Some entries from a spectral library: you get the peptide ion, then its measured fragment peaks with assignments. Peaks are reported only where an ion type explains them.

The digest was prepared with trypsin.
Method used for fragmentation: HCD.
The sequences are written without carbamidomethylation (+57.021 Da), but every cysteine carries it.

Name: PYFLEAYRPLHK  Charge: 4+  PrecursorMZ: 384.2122
m/z=261.124, I=100 <b2>; m/z=233.129, I=78 <a2>; m/z=110.072, I=76 <H immonium>; m/z=408.192, I=52 <b3>; m/z=136.076, I=43 <Y immonium>
m/z=120.081, I=35 <F immonium>; m/z=129.103, I=34 <y1-H2O>; m/z=130.087, I=27 <y1-NH3>; m/z=147.113, I=22 <y1>; m/z=442.759, I=16 <y7++>
m/z=498.275, I=12 <y8-H2O++>; m/z=284.172, I=10 <y2>; m/z=407.241, I=10 <y6++>; m/z=266.161, I=9 <y2-H2O>; m/z=507.282, I=7 <y8++>
m/z=391.209, I=6 <AYR internal>; m/z=521.276, I=6 <b4>; m/z=493.282, I=6 <a4>; m/z=494.310, I=5 <y4>; m/z=283.145, I=4 <YF-CO internal>
m/z=207.113, I=4 <AY-CO internal>; m/z=434.246, I=4 <y7-NH3++>; m/z=112.088, I=3 <R-NH3 immonium>; m/z=520.253, I=3 <EAYR internal>; m/z=251.150, I=2 <LH internal>
m/z=325.709, I=2 <y5++>; m/z=530.311, I=2 <YRPL internal>; m/z=348.204, I=2 <PLH internal>; m/z=311.139, I=2 <YF internal>; m/z=488.262, I=2 <AYRP internal>
m/z=633.386, I=2 <y5-NH3>; m/z=235.107, I=2 <AY internal>; m/z=813.472, I=2 <y6>
Chance of being right: 99%

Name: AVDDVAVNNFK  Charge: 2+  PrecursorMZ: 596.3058
m/z=143.118, I=100 <a2>; m/z=171.113, I=42 <b2>; m/z=147.113, I=33 <y1>; m/z=692.371, I=27 <y6>; m/z=401.166, I=24 <b4>
m/z=130.087, I=20 <y1-NH3>; m/z=129.103, I=19 <y1-H2O>; m/z=84.081, I=18 <K-NH3 immonium>; m/z=1021.490, I=18 <y9>; m/z=522.267, I=18 <y4>
m/z=670.335, I=16 <b7>; m/z=330.129, I=15 <VDD internal>; m/z=621.338, I=13 <y5>; m/z=500.230, I=9 <b5>; m/z=505.241, I=9 <y4-NH3>
m/z=286.140, I=6 <b3>; m/z=408.223, I=6 <y3>; m/z=120.081, I=6 <F immonium>; m/z=294.182, I=6 <y2>; m/z=791.437, I=6 <y7>
m/z=391.199, I=6 <y3-NH3>; m/z=328.163, I=5 <VNN internal>; m/z=906.472, I=5 <y8>; m/z=87.056, I=4 <N immonium>; m/z=338.181, I=3 <y6-NH3++>
m/z=376.161, I=3 <NNF internal>; m/z=383.159, I=3 <b4-H2O>
Chance of being right: 99%

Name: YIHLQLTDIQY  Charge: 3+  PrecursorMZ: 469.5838
m/z=136.076, I=100 <Y immonium>; m/z=182.081, I=70 <y1>; m/z=101.072, I=35 <Q immonium>; m/z=414.214, I=34 <b3>; m/z=984.516, I=32 <b8>
m/z=655.357, I=28 <b5>; m/z=110.072, I=25 <H immonium>; m/z=293.113, I=20 <y2-NH3>; m/z=527.297, I=17 <b4>; m/z=251.151, I=12 <IH internal>
m/z=768.440, I=12 <b6>; m/z=201.124, I=11 <DI-CO internal>; m/z=292.130, I=10 <y2-H2O>; m/z=217.082, I=8 <TD internal>; m/z=379.210, I=8 <HLQ internal>
m/z=242.151, I=6 <LQ internal>; m/z=249.161, I=6 <a2>; m/z=499.304, I=5 <a4>; m/z=966.500, I=4 <b8-H2O>; m/z=492.293, I=4 <IHLQ internal>
m/z=223.156, I=4 <IH-CO internal>; m/z=197.128, I=4 <LT-H2O internal>; m/z=396.204, I=4 <b3-H2O>; m/z=869.490, I=3 <b7>; m/z=312.156, I=3 <LTD-H2O internal>
m/z=492.763, I=3 <b8++>; m/z=627.361, I=3 <a5>; m/z=215.139, I=3 <LT internal>; m/z=435.248, I=3 <b7++>; m/z=229.119, I=2 <DI internal>
m/z=330.165, I=2 <LTD internal>; m/z=852.479, I=2 <b7-H2O isotope>; m/z=483.758, I=2 <b8-H2O++>; m/z=364.234, I=2 <IHL internal>; m/z=851.478, I=2 <b7-H2O>
m/z=277.155, I=2 <b2>; m/z=199.073, I=2 <TD-H2O internal>; m/z=328.179, I=2 <b5++>; m/z=310.140, I=2 <y2>; m/z=426.245, I=2 <b7-H2O++>
m/z=189.087, I=1 <TD-CO internal>; m/z=187.145, I=1 <LT-CO internal>
Chance of being right: 99%